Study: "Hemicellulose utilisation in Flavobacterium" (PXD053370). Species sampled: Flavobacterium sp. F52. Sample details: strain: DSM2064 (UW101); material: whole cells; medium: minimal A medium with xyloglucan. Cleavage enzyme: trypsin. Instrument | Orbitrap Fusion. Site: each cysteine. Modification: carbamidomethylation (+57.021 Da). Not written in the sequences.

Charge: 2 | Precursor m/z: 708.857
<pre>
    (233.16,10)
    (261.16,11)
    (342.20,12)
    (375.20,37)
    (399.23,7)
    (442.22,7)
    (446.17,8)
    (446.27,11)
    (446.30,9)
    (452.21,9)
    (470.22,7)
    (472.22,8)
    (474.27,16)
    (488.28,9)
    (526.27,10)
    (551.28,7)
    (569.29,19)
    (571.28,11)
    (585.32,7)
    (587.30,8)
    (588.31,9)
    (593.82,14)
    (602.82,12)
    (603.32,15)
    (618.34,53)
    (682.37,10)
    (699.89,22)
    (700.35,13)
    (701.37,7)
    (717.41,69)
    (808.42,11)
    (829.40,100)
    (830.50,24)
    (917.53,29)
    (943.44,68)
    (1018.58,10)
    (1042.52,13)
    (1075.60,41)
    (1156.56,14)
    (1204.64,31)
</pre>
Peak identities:
m/z 488.28: y4
m/z 829.40: y7 +PED
m/z 943.44: y8 +N
m/z 472.22: y8(2+)
m/z 1042.52: y9 +V
m/z 1156.56: y10 +N
m/z 261.16: b2 +FL
m/z 375.20: b3 +N
m/z 474.27: b4 +V
m/z 588.31: b5 +N
m/z 571.28: b5-NH3
m/z 233.16: a2
m/z 446.27: a4
m/z 700.35: p-NH3(2+)
Sequence: FLNVNPEDALER
Conf.: near certain, 99%
Mods: none
Calculated monoisotopic mass: 1415.7045 Da
Matched intensity: 42%
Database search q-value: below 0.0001
Observed mass: 1415.699 Da
Order not shown by the fragments: F1-L2, P6-D8, A9-R12
Likely also present: IVEGTSIVGDIVSK, charge 2, m/z 708.90; its peaks: b3 342.20, b4 399.23, y4 446.30, b6 587.30, y6 618.34, y7 717.41, y8 830.50, y9 917.53, y10 1018.58, y11 1075.60, y12 1204.64